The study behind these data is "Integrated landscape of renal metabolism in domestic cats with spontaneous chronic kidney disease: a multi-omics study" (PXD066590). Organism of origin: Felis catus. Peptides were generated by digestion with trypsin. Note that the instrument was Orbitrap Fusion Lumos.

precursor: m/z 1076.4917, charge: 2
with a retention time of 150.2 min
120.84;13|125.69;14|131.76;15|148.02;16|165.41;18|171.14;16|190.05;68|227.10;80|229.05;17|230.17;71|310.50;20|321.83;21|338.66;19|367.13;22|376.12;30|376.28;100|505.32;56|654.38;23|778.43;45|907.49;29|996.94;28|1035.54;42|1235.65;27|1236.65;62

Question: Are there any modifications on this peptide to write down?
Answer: Yes, acetylation on the N-terminus, oxidation on M1, carbamidomethylation on C12 and a TMT 6/10/11-plex tag on K15.

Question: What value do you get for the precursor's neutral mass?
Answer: The calculation (m/z − 1.00728) × 2 returns 2150.969 Da.

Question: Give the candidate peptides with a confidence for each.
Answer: [Acetyl]-M[Oxidation]EGPEWESLEQC[Carbamidomethyl]LEK[TMT6plex]
Confidence: very strong

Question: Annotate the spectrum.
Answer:
* 190.05 = b1
* 227.10 = int PE
* 230.17 = cleaved tag
* 376.12 = b3
* 376.28 = y1
* 505.32 = y2
* 778.43 = y4
* 1035.54 = y6
* 1235.65 = y8